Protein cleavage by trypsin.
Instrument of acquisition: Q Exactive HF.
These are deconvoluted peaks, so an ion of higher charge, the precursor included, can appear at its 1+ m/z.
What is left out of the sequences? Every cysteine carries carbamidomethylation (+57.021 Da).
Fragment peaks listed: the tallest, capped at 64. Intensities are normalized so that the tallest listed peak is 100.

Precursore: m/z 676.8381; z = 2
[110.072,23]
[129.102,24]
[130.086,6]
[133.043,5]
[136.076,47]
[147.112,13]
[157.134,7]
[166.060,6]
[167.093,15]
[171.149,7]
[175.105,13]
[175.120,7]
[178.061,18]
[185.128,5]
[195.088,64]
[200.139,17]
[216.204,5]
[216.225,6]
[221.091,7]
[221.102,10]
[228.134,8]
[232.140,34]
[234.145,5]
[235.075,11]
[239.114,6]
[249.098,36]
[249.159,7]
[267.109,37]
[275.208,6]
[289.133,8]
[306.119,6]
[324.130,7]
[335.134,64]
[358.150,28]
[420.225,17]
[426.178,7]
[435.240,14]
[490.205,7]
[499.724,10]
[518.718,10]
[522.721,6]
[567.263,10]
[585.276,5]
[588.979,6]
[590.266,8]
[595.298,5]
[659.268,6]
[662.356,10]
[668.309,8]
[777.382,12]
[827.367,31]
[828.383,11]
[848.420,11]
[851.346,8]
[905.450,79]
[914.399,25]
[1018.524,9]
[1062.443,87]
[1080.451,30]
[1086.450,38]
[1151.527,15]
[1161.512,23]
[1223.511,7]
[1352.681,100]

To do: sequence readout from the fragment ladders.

For precursor m/z 676.8381 and charge 2+: neutral mass 1351.662 Da.

y ladder as read from the C-terminus, with water plus a proton (19.018) as the base:
y1 147.112: +128.094 = K
y2 275.208: +128.096 = K
y3 435.240: +160.032 = C(+57.02)
y5 662.356: +227.116 = a gap (could be L/I + N, or Q + V, in either order)
y6 777.382: +115.026 = D
y7 848.420: +71.038 = A
y8 905.450: +57.030 = G
y9 1018.524: +113.074 = L/I
Remainder from the last y ion to MH+: 334.14 = an unassigned stretch

From the N-terminus, the b series, with one proton (1.007) as its origin:
b2 221.091: +220.084 = a gap (could be G + Y, in either order)
b3 335.134: +114.043 = N

Partial sequence: [220.084 Da]NLGAD[227.116 Da]CKK. Read L as L or I.

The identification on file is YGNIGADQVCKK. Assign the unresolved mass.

The gap of 220.084 is YG, calculated 220.085.
The gap of 227.116 is QV, calculated 227.127.
The whole peptide comes to 1351.655 Da, against 1351.662 measured.

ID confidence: 0.99
Fragment matches: 905.45 -> y8, 335.13 -> b3, 136.08 -> Y immonium, 129.10 -> y1-H2O, 435.24 -> y3, 147.11 -> y1, 777.38 -> y6, 848.42 -> y7, 662.36 -> y5, 1018.52 -> y9, 668.31 -> parent-NH3^2, 221.09 -> b2, 275.21 -> y2, 130.09 -> y1-NH3, 595.30 -> y11^2, 133.04 -> C(cam) immonium